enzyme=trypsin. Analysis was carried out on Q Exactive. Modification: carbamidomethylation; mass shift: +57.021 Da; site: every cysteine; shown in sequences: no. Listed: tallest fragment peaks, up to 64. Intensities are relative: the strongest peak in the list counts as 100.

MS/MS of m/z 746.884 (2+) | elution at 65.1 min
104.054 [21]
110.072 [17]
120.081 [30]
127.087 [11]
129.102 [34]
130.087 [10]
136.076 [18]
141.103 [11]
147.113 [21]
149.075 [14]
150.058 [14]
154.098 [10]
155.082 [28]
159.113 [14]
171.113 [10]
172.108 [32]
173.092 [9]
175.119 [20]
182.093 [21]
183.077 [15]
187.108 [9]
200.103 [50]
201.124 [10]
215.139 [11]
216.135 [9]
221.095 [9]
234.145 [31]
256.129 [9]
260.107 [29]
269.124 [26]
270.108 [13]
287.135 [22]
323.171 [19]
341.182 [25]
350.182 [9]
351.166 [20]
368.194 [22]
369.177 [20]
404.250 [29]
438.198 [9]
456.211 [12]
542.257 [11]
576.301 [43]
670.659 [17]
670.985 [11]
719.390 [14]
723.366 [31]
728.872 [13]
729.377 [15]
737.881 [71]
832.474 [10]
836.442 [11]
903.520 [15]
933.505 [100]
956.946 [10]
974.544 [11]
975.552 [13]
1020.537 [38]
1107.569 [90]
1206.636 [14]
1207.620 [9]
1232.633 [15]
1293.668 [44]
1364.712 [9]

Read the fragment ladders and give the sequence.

The precursor sits at m/z 746.884 with charge 2+, so the neutral mass is 1491.753 Da.

The y series goes from the C-terminus, and its starting value is water plus a proton (19.018):
y1 147.113: +128.095 = K
y2 234.145: +87.032 = S
y4 404.250: +170.105 = possibly A + V, or G + L/I (order not shown)
y6 576.301: +172.051 = possibly D + G (order not shown)
y7 723.366: +147.065 = F
y9 933.505: +210.139 = possibly L/I + P (order not shown)
y10 1020.537: +87.032 = S
y11 1107.569: +87.032 = S
y12 1206.636: +99.067 = V
y13 1293.668: +87.032 = S
y14 1364.712: +71.044 = A
Step from the last y ion to MH+: 128.05 = Q

Here is the b series, read from the N-terminus and starting from a proton (1.007):
b2 200.103: +199.096 = possibly A + Q (order not shown)
b3 287.135: +87.032 = S

The steps fix QASVSS<210.139>F<172.051><170.105>SK, where a mass stands for residues that they leave open.

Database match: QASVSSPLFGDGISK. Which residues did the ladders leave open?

210.139 Da is PL, whose residues add up to 210.137.
172.051 Da is GD, whose residues add up to 172.048.
170.105 Da is GI, whose residues add up to 170.106.
Its calculated mass is 1491.757 Da, and the precursor gives 1491.753.

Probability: 0.99
Annotation:
- F immonium, 120.081
- y1-18, 129.102
- y1-17, 130.087
- y1, 147.113
- int. SV-28, 159.113
- int. GI, 171.113
- a2, 172.108
- b2-18, 182.093
- b2-17, 183.077
- int. SV, 187.108
- b2, 200.103
- int. IS, 201.124
- y2-18, 216.135
- y2, 234.145
- b3-18, 269.124
- b3-17, 270.108
- b3, 287.135
- b4-18, 368.194
- b4-17, 369.177
- y4, 404.250
- b5-17, 456.211
- b6-18, 542.257
- y6, 576.301
- y7, 723.366
- parent-18(2+), 737.881
- y9, 933.505
- y10, 1020.537
- y11, 1107.569
- y12, 1206.636
- y13, 1293.668
- y14, 1364.712